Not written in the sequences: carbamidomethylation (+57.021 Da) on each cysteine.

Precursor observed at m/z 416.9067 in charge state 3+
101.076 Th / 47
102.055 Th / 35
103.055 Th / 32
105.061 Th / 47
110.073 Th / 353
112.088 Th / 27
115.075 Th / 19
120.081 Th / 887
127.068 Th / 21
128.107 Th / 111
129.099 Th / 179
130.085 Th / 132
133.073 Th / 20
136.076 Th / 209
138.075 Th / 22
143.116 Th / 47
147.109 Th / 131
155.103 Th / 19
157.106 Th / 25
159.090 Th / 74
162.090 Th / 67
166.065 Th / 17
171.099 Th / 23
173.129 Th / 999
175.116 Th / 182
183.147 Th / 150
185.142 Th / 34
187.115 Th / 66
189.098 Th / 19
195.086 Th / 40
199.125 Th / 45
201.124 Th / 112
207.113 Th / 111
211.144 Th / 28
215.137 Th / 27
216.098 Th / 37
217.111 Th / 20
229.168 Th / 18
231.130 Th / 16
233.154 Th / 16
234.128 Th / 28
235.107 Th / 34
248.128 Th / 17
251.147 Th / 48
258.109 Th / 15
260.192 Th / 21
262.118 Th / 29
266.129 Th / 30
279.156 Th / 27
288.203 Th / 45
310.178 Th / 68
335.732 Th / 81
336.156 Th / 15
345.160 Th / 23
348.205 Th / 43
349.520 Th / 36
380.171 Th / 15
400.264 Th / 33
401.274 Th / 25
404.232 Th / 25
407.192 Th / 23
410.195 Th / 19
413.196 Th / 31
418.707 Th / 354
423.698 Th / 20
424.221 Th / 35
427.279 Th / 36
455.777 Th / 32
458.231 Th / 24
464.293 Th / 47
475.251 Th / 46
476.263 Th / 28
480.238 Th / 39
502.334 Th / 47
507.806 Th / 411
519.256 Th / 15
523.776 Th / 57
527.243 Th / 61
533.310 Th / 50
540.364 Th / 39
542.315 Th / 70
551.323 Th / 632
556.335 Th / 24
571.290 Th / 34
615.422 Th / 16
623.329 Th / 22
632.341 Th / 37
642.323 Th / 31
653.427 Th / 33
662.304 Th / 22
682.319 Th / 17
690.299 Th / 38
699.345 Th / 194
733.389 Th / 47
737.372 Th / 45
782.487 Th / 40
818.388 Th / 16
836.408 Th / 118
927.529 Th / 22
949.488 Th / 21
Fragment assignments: E immonium 102.055, R-17 immonium 112.088, F immonium 120.081, y1 175.116, a2 207.113, b2 235.107, y6^2+ 400.264, y3-17 427.279, y7-17^2+ 455.777, y7^2+ 464.293, y8^2+ 507.806, y4-17 540.364, y9-18^2+ 542.315, y9^2+ 551.323, y6-17 782.487
Possible sequences:
1. FSSQELILRR	secure
Chemical formula: C55H93N17O16
Monoisotopic mass: 1247.6986 Da
Explained intensity: 33%
Bonds covered: 5 of 9
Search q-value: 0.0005
Source protein: Protein-glutamine gamma-glutamyltransferase E (TGM3, Q08188)
Position in protein: 25-34
Order not shown by the fragments: E5-R9

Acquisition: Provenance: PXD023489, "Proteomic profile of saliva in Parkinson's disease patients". Material from Homo sapiens was analysed. Experimental condition: material: saliva. Proteolysis was carried out with trypsin. Run on Q Exactive.